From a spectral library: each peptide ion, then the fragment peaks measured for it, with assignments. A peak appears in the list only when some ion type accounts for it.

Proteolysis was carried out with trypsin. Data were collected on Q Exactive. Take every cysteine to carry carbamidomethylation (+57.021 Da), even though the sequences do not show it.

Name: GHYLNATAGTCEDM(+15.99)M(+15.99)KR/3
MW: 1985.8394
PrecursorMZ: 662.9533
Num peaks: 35
110.072 12 imm(H)
133.043 6 imm(C(cam))
136.076 10 imm(Y)
145.097 3 int(AT-CO)
158.093 5 y1-NH3
167.093 29 a2
173.092 3 int(AT)
175.119 13 y1
186.088 6 int(NA)
195.088 100 b2
228.134 7 int(LN)
249.159 6 int(YL-CO)
277.155 4 int(YL)
299.171 3 int(LNA)
303.215 3 y2
340.136 5 b3-H2O
358.151 37 b3
391.199 6 int(YLN)
471.236 4 b4
533.288 5 y4-CH4SO
585.274 6 b5
597.282 4 y4
648.316 8 y5-CH4SO
656.316 8 b6
712.314 4 y5
739.354 5 b7-H2O
757.358 3 b7
777.356 6 y6-CH4SO
841.353 4 y6
885.422 3 b9
937.387 7 y7-CH4SO
1001.381 4 y7
1095.454 10 y9-CH4SO
1159.446 3 y9
1230.478 3 y10
Chance of being right: 99%